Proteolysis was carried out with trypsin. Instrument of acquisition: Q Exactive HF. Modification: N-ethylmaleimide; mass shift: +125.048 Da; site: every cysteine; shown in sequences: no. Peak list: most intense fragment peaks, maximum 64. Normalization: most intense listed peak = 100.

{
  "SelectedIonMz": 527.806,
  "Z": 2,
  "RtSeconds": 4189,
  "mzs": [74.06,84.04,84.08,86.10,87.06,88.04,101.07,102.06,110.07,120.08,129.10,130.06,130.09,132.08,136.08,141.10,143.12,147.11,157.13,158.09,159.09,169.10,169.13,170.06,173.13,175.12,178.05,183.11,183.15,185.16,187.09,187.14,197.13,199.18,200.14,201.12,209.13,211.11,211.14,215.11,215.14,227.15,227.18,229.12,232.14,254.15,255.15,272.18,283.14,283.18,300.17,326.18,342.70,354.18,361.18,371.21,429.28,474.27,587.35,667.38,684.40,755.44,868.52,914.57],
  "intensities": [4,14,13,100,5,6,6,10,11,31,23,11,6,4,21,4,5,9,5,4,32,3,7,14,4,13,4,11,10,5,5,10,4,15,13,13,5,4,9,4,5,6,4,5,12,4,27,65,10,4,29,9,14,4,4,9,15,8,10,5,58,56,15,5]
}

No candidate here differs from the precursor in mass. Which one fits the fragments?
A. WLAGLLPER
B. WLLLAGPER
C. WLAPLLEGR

WLAPLLEGR, choice C.

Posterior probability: 0.99
What each peak is:
175.12  y1
232.14  y2
361.18  y3
474.27  y4
587.35  y5
684.40  y6
342.70  y6^2
755.44  y7
868.52  y8
300.17  b2
371.21  b3
158.09  y1-NH3
215.11  y2-NH3
272.18  a2
141.10  int. AP-CO
169.10  int. AP
183.15  int. PL-CO
199.18  int. LL-CO
211.14  int. PL
227.18  int. LL
84.04  imm E-H2O
86.10  imm L/I
102.06  imm E
159.09  imm W